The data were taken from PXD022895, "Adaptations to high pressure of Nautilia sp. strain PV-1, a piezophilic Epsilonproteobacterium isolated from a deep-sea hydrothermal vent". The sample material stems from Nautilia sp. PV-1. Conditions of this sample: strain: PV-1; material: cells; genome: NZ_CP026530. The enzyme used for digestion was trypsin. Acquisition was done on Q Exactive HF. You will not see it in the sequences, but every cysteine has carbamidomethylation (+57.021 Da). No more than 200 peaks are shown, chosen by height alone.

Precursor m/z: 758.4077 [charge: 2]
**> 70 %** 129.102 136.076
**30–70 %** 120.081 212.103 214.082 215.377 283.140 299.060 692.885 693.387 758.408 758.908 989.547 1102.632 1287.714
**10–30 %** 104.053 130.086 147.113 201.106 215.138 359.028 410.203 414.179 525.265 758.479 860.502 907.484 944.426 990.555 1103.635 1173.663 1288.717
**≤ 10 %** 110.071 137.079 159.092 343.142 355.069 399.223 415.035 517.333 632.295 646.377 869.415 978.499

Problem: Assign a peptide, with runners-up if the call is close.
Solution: MPNALETIEELKK (0.99)

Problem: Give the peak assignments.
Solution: [(147.113, "y1"), (517.333, "y4"), (646.377, "y5"), (860.502, "y7"), (989.547, "y8"), (1102.632, "y9"), (1173.663, "y10"), (1287.714, "y11"), (692.885, "y12(2+)"), (343.142, "b3"), (414.179, "b4"), (129.102, "y1-H2O"), (130.086, "y1-NH3"), (201.106, "a2"), (758.408, "precursor(2+)"), (283.140, "internal PNA"), (525.265, "internal PNALE"), (104.053, "immonium M"), (693.387, "y12(2+) M+1"), (758.908, "precursor(2+) M+1"), (990.555, "y8 M+1"), (1103.635, "y9 M+1"), (1288.717, "y11 M+1")]